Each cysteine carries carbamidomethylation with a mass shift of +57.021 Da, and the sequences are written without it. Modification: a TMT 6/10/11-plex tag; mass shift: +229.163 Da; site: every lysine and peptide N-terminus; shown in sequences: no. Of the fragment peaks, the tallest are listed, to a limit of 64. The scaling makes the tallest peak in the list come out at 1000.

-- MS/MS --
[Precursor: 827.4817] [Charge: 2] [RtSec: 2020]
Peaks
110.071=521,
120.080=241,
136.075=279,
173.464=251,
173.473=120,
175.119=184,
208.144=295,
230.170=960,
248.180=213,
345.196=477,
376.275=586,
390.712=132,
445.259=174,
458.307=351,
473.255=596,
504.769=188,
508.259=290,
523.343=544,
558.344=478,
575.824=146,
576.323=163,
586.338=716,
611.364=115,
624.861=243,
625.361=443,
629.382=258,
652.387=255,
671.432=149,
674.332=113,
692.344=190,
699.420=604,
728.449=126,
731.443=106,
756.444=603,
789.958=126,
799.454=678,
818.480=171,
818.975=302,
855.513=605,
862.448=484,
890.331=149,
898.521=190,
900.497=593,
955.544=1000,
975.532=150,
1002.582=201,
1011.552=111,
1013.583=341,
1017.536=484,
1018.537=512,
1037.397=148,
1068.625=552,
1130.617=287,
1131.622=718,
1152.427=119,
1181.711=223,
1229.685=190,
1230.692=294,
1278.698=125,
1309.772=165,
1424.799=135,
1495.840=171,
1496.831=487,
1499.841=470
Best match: DQLLGVFEFK
Estimated confidence: 0.99
Molecular formula: C73[13C]8H126N14[15N]2O20
Monoisotopic mass: 1652.9543 Da
Precursor mass error: -3.3 ppm
Share of listed intensity explained: 54%
Bonds covered: 9 of 9
Source protein: Mediator of RNA polymerase II transcription subunit 18 (MED18, G0RYQ4)
Annotated peaks:
ion	m/z
Imm-F	120.080
tag ion	230.170
b1	345.196
y1	376.275
a2	445.259
b2	473.255
y2	523.343
a3	558.344
b3	586.338
y3	652.387
a4	671.432
b4	699.420
a5	728.449
b5	756.444
y4	799.454
precursor-H2O 2+	818.480
precursor-NH3 2+	818.975
b6	855.513
y5	898.521
y6	955.544
b7	1002.582
y7	1068.625
b8	1131.622
y8	1181.711
b9	1278.698
y9	1309.772

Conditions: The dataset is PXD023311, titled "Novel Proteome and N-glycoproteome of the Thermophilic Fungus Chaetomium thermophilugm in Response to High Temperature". The origin of the sample is Thermochaetoides thermophila. The digesting enzyme was trypsin. The spectra come from Q Exactive Plus, and fragmentation was by HCD.